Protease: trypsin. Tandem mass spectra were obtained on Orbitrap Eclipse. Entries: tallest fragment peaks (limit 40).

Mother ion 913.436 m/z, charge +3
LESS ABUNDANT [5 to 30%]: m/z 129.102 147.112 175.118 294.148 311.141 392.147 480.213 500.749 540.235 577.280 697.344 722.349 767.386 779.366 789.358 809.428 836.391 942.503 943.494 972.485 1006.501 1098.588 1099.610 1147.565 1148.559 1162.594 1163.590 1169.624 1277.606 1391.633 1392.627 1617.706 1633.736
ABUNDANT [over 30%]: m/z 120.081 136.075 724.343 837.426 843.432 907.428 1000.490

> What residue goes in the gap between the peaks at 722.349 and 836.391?
Delta = 114.042; match: asparagine (N) (residue mass 114.043).

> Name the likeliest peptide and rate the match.
RAEGYFIYFEDNAGVVANNKGEM(ox)K
Estimated probability: 0.99

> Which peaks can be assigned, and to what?
- imm F, 120.081
- y1-H2O, 129.102
- imm Y, 136.075
- y1, 147.112
- y2, 294.148
- int. YF, 311.141
- int. FED, 392.147
- y4, 480.213
- b8++, 500.749
- b5, 577.280
- y6, 722.349
- b6, 724.343
- a7, 809.428
- y7, 836.391
- b7, 837.426
- y8-CH4SO, 843.432
- y8, 907.428
- y9-CH4SO, 942.503
- b8, 1000.490
- y9, 1006.501
- y11-CH4SO, 1098.588
- b9, 1147.565
- y11, 1162.594
- y12-CH4SO, 1169.624
- b11, 1391.633
- b11 iso1, 1392.627
- b14, 1633.736

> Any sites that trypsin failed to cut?
2 missed, following R1 and K20.

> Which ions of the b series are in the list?
b5, b6, b7, b8, b9, b11 and b14.

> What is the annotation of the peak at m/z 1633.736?
The peak at m/z 1633.736 is the ion b14, which here means the first 14 residues (RAEGYFIYFEDNAG), charge 1+.